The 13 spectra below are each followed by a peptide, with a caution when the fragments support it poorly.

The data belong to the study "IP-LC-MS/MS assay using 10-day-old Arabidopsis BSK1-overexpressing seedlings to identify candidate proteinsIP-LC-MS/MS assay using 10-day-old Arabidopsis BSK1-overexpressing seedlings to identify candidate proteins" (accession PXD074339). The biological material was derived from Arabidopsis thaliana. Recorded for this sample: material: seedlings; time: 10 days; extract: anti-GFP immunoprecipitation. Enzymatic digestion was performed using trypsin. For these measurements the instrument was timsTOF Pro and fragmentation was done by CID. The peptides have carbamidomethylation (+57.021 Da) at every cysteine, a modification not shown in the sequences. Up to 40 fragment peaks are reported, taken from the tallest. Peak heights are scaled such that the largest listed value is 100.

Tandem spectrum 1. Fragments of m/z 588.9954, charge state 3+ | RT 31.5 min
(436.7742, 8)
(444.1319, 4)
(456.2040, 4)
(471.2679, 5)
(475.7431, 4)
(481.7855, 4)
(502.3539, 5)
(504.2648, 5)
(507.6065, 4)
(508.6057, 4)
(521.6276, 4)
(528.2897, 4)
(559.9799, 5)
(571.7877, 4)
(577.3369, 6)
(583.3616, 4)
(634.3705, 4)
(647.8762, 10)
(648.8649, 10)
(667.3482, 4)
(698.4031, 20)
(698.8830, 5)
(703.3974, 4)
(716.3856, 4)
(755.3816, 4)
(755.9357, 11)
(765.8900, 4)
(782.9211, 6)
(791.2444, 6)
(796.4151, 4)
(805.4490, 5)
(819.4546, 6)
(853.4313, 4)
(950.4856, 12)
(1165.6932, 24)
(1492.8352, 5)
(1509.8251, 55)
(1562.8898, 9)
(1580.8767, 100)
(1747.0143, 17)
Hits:
1) ALANTEGVHRVDLLTR	probable
Fragment annotation: {"1580.8767": "y14", "1509.8251": "y13", "1165.6932": "y10", "698.4031": "y12++", "647.8762": "y11++", "436.7742": "y7++", "471.2679": "b5", "583.3616": "y10++"}

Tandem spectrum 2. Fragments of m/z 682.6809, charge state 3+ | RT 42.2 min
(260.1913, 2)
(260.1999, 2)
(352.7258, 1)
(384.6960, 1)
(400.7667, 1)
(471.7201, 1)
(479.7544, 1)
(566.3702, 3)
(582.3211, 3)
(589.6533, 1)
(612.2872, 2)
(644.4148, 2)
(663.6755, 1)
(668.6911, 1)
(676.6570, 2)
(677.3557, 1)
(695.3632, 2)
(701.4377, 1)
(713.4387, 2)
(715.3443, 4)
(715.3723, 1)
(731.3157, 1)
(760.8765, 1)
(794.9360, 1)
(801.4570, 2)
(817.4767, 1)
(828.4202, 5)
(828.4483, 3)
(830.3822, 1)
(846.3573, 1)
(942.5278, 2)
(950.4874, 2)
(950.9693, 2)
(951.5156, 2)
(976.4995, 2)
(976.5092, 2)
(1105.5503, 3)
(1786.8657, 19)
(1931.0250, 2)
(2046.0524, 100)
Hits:
1) DADRVTGLLECDGIRDIK	confident
Fragment annotation: {"2046.0524": "parent", "1786.8657": "b16", "828.4202": "b8", "715.3443": "b7", "1105.5503": "y9", "582.3211": "y15+++", "260.1999": "y2", "950.4874": "b17++", "1931.0250": "y17", "976.4995": "y8", "644.4148": "y5", "794.9360": "y14++", "479.7544": "y8-H2O++", "701.4377": "y6"}

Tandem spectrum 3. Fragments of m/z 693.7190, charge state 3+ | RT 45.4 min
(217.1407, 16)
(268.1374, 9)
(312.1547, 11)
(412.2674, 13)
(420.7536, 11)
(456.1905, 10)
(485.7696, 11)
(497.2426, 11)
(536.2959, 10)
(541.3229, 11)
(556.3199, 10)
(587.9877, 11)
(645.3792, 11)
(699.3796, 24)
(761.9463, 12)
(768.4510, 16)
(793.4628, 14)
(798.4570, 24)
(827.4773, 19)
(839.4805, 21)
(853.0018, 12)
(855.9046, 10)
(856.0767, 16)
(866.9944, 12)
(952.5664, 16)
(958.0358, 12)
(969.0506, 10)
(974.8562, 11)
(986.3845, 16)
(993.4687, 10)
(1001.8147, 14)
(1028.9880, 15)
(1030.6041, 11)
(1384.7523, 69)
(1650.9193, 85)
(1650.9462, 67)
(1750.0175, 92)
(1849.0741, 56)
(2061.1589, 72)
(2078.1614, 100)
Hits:
1) ETVVGAAKEEIIANLEKHK	probable
Protein: Thioredoxin H3 (TRX3, Q42403)
Fragment annotation: {"1750.0175": "y16", "1650.9193": "y15", "1849.0741": "y17", "839.4805": "y7", "768.4510": "y6", "952.5664": "y8", "412.2674": "y3", "866.9944": "y16-NH3++", "958.0358": "b18-H2O++", "761.9463": "y13++", "541.3229": "y4", "312.1547": "b3-H2O"}

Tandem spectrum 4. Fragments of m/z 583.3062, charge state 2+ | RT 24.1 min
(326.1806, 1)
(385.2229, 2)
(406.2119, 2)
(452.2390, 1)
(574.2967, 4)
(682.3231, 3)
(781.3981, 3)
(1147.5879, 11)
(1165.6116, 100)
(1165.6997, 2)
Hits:
1) RLDVFEGSSR	probable
Fragment annotation: {"574.2967": "parent-H2O++", "781.3981": "y7", "682.3231": "y6", "385.2229": "b3", "406.2119": "y4"}

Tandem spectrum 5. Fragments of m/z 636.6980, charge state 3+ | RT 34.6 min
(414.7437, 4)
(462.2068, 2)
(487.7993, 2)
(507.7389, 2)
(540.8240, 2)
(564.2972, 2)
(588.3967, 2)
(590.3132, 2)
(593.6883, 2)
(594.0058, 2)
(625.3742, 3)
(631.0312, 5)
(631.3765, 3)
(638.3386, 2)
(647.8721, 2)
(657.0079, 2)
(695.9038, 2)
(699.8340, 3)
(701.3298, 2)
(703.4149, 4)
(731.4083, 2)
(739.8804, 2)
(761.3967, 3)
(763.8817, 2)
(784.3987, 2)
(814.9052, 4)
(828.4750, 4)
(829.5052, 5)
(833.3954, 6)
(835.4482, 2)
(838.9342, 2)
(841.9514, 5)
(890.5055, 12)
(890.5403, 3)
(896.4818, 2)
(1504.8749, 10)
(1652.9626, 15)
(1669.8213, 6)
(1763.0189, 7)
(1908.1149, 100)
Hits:
1) KQFVIDVLHPGRANVSK	probable
Fragment annotation: {"890.5055": "y16++", "1504.8749": "y14", "631.0312": "parent-NH3+++", "703.4149": "y13++", "828.4750": "y8", "414.7437": "y8++", "594.0058": "y16+++", "731.4083": "b6", "540.8240": "b9++", "695.9038": "b12++", "638.3386": "y12-NH3++"}

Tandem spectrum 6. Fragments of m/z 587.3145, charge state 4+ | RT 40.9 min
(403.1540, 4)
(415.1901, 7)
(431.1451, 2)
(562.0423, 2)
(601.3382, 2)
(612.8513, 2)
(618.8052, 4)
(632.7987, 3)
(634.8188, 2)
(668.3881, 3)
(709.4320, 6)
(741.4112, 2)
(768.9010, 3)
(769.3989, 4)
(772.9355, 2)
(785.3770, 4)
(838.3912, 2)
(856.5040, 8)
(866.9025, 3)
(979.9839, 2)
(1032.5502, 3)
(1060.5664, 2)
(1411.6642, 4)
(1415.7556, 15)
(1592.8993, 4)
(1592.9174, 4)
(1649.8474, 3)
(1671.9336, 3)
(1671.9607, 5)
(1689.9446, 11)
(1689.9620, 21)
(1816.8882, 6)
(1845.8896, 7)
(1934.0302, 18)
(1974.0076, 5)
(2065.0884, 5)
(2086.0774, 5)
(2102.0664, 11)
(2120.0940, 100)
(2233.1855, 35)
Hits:
1) LLGEDEPEKLQTHFSAYIKK	probable
Fragment annotation: {"2120.0940": "y18", "2233.1855": "y19", "1934.0302": "y16", "1689.9446": "y14", "2102.0664": "y18-H2O", "856.5040": "y7", "415.1901": "int LGED", "709.4320": "y6", "1592.8993": "y13", "668.3881": "y11++", "1671.9336": "y14-H2O", "431.1451": "int GEDE", "979.9839": "b17++"}

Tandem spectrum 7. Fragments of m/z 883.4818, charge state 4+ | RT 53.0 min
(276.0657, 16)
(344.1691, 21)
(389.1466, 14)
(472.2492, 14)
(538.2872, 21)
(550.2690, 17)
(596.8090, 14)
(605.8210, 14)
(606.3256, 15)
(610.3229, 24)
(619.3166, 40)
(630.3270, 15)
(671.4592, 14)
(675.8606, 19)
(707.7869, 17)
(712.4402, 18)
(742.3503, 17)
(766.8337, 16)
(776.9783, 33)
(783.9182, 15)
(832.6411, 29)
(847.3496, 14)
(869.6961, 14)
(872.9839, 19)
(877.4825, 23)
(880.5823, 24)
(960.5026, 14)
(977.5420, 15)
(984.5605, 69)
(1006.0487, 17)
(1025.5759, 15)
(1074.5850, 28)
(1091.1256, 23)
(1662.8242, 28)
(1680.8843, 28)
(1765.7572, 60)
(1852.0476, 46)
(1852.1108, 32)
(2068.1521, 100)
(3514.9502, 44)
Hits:
1) ELAKEFLENYLLTDEGLEAVNKDKPLGAVALK	possible
Fragment annotation: {"2068.1521": "y20", "1852.0476": "y18", "619.3166": "b10++", "776.9783": "y15++", "1662.8242": "b14-NH3", "1091.1256": "y21++", "675.8606": "b11++", "712.4402": "y14++", "1025.5759": "y20-H2O++", "960.5026": "b8", "472.2492": "b8-NH3++", "671.4592": "y7"}

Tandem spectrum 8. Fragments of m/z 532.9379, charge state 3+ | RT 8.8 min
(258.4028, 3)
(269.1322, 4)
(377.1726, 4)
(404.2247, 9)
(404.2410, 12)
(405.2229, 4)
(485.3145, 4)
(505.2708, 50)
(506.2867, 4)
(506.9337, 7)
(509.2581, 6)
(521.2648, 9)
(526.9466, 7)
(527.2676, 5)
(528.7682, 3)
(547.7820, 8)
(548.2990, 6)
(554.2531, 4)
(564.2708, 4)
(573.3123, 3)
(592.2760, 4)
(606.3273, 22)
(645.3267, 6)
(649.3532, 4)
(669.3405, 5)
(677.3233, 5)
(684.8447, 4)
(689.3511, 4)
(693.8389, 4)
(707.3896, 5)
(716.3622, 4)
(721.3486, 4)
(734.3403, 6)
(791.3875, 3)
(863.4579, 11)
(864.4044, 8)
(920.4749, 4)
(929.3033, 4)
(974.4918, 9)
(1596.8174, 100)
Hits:
1) YREVEGEKTTTAGR	probable
Protein: Nuclear transcription factor Y subunit B-3 (NFYB3, O23310)
Fragment annotation: {"505.2708": "y5", "606.3273": "y6", "863.4579": "y8", "404.2247": "y4", "734.3403": "b6", "527.2676": "parent-NH3+++", "677.3233": "b5", "920.4749": "y9"}

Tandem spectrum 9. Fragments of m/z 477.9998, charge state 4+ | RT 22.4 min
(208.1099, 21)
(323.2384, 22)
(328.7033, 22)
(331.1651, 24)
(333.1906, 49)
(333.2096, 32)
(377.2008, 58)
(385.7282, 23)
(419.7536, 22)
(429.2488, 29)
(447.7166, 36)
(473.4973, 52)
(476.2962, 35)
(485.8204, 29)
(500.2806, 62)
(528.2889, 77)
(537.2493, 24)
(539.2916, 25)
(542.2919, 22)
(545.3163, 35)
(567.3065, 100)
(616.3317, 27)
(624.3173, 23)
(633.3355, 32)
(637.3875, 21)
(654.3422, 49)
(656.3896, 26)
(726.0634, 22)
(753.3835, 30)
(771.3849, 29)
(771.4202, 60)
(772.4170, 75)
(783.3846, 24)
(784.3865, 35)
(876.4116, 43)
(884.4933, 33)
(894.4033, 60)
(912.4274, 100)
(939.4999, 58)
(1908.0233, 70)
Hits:
1) ERLEKDLIEESPHSAR	probable
Fragment annotation: {"567.3065": "y5", "912.4274": "y8", "528.2889": "b4", "377.2008": "b6-H2O++", "473.4973": "parent-H2O++++", "333.1906": "y3", "654.3422": "y6", "447.7166": "y8-H2O++", "884.4933": "b7", "783.3846": "y7"}

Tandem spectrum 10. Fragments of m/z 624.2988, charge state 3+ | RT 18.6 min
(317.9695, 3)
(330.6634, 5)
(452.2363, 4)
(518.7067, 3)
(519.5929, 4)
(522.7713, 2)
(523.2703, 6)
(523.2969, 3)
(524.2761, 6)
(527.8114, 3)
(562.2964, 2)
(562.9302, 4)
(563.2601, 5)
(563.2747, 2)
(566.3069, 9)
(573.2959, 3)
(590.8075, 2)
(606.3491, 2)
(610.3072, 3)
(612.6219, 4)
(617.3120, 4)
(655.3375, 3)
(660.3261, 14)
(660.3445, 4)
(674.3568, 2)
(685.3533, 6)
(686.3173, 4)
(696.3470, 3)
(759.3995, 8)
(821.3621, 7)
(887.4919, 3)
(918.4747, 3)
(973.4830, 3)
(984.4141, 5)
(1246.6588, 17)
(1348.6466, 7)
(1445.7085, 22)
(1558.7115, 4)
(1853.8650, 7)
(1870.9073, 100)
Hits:
1) (-17.03)-QSVQHEEYKVHAYNR	probable
Protein: VAMP-like protein YKT61 (YKT61, Q9ZRD6)
Fragment annotation: {"1870.9073": "parent", "1445.7085": "y11", "660.3261": "y5", "759.3995": "y6", "1348.6466": "b11", "821.3621": "b7", "523.2703": "y4", "330.6634": "y5++", "563.2601": "b5", "984.4141": "b8", "452.2363": "y3", "887.4919": "y7"}

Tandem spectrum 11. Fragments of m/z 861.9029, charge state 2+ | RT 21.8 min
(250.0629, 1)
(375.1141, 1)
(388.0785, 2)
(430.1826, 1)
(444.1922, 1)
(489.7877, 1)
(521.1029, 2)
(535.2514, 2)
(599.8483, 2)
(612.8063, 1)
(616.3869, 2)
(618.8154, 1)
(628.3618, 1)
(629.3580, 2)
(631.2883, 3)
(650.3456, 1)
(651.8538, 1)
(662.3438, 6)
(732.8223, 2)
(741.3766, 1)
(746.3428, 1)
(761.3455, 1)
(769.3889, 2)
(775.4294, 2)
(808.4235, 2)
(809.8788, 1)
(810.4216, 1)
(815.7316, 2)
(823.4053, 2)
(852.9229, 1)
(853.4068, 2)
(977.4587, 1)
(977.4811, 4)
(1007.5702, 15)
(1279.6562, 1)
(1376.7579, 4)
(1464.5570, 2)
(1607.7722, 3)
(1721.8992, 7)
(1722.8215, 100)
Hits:
1) DAQESSKSDSGGAWGIK	possible
Fragment annotation: {"1607.7722": "y16", "977.4587": "y10", "746.3428": "b7"}

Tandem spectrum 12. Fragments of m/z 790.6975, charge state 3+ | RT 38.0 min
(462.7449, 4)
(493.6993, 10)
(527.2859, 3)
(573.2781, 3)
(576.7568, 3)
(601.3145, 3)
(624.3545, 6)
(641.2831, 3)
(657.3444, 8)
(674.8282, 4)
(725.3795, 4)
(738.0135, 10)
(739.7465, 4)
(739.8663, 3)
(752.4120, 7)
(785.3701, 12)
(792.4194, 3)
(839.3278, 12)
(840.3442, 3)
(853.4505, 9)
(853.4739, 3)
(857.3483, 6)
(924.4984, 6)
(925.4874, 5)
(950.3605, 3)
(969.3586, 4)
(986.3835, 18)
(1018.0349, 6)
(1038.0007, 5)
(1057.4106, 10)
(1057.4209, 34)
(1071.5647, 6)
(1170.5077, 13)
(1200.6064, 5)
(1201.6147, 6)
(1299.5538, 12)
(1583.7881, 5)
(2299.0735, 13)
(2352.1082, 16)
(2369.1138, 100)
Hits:
1) ASHDESTEEAIEFATQYGKEK	probable
Protein: Pyruvate kinase (AXX17_At5g55530, A0A178UH02)
Fragment annotation: {"986.3835": "b9", "1170.5077": "b11", "2299.0735": "y20", "1299.5538": "b12", "839.3278": "b8-H2O", "1057.4106": "b10", "493.6993": "b9++", "738.0135": "y19+++", "853.4505": "y7", "657.3444": "y11++", "752.4120": "y6", "857.3483": "b8", "924.4984": "y8", "1201.6147": "y10 isotope", "1071.5647": "y9", "1200.6064": "y10", "1038.0007": "y18++", "462.7449": "y8++", "576.7568": "b11-H2O++", "641.2831": "b12-H2O++", "527.2859": "y9-H2O++"}

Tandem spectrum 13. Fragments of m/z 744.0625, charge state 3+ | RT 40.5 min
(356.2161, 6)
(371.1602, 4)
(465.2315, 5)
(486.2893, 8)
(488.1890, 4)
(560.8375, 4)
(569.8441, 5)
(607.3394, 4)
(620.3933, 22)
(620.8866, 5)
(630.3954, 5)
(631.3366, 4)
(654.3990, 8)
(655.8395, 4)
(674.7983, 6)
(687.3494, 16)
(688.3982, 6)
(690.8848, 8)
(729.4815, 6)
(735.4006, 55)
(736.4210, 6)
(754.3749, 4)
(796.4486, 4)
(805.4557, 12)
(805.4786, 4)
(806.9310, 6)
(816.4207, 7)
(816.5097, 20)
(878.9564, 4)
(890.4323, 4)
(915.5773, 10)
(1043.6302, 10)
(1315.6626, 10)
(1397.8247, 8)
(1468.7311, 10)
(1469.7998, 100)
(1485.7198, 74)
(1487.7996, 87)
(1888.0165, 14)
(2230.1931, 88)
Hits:
1) DVKDYPDGTPVQVSVDVIRK	probable
Fragment annotation: {"2230.1931": "parent", "816.5097": "y7", "1888.0165": "y17", "805.4557": "y15++", "915.5773": "y8", "1043.6302": "y9", "1397.8247": "y13", "690.8848": "y13-NH3++", "729.4815": "y6", "630.3954": "y5", "796.4486": "y15-H2O++"}